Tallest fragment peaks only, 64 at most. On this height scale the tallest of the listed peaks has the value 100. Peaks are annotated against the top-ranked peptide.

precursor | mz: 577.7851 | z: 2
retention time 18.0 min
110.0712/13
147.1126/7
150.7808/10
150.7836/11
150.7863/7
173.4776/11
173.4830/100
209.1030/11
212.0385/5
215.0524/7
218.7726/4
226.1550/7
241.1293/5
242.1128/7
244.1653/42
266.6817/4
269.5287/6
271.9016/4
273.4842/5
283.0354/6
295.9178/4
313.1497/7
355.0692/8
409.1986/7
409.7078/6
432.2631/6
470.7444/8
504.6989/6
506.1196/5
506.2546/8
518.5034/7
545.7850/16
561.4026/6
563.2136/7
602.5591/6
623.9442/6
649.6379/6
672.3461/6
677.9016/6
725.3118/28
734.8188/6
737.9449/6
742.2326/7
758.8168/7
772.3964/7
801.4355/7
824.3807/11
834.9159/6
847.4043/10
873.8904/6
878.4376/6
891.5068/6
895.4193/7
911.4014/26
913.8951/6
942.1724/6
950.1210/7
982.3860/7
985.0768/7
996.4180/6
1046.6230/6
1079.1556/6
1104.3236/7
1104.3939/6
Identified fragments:
- y1 +K, 147.11
- y2 +P, 244.17
- y7++, 409.71
- b2 +HA, 209.10
- b8, 911.40
- y2-H2O, 226.16
- b8-CH4SO, 847.40
- parent-CH4SO++, 545.79
- immonium H, 110.07
Interpretation: HAQAM(ox)QLDPK - probable, 90%
Elemental formula: C48H79N15O16S; Intensity explained: 22%; Bonds covered: 4 of 9; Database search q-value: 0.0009; Source protein: Methyltransferase small domain-containing protein (CHLRE_13g578012v5, A0A2K3D051); Measured neutral mass: 1153.556 Da; Residues the ladder does not order: H1-A2, A4-D8

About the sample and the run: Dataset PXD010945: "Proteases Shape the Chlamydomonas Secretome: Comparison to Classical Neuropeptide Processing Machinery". Sample origin: Chlamydomonas reinhardtii. Sample conditions: material: soluble secretome of mating gametes; extract: SDS-PAGE gel slice, tryptic digest. Cleaved with trypsin. Instrument: Orbitrap Fusion, HCD.